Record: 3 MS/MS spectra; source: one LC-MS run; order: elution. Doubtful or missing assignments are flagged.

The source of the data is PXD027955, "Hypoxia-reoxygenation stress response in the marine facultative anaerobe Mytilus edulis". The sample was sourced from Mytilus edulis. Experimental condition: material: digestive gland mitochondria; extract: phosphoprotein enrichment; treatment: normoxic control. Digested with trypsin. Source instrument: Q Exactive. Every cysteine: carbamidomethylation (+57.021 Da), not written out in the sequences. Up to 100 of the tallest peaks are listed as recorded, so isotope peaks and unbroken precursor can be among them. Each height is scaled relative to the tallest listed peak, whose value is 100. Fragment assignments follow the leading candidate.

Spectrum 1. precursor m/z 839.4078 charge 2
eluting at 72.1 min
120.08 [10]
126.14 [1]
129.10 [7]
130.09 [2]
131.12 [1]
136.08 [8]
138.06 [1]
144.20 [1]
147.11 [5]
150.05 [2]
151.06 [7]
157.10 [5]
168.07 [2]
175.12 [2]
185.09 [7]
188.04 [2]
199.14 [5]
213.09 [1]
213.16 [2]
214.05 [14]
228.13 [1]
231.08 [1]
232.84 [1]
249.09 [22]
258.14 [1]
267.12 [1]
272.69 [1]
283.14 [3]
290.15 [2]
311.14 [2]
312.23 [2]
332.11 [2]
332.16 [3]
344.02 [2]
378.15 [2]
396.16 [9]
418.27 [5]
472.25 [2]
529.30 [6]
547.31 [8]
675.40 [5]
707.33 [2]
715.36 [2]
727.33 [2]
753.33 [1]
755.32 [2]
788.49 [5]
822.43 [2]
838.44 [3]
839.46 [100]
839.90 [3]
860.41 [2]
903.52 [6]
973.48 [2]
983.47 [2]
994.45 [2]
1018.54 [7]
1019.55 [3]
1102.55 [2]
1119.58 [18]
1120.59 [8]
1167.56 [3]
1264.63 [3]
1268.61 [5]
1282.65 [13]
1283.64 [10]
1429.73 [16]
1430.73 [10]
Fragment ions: no ion series assigned
Top candidate: not identified

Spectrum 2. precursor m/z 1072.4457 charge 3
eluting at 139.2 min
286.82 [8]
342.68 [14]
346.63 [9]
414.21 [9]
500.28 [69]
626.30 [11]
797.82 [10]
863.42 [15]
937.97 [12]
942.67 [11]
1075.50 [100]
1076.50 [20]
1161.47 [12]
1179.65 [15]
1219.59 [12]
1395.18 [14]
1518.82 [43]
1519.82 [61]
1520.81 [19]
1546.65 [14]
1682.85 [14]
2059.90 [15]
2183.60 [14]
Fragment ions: no ion series assigned
Top candidate: unknown

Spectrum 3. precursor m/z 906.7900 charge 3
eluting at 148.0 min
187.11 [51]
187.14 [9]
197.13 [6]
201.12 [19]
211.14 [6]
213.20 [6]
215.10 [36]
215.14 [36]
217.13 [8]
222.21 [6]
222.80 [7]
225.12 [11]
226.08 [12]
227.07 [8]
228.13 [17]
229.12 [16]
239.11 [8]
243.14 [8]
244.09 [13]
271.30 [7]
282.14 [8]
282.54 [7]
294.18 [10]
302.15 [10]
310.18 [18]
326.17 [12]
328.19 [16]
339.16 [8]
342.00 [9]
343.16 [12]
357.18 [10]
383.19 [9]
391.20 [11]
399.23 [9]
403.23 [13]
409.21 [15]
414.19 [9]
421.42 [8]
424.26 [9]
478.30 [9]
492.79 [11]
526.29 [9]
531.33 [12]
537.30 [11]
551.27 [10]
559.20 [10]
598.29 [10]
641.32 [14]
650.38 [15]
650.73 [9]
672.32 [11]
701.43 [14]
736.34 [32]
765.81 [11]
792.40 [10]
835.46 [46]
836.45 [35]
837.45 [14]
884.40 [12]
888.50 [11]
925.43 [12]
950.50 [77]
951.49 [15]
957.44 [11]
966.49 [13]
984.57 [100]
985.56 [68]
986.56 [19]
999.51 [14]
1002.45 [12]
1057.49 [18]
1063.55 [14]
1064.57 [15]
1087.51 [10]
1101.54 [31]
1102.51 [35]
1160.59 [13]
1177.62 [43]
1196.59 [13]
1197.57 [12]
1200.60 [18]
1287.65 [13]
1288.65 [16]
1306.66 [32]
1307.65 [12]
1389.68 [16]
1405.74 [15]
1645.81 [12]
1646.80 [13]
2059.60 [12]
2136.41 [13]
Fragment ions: no ion series assigned
Top candidate: no reliable match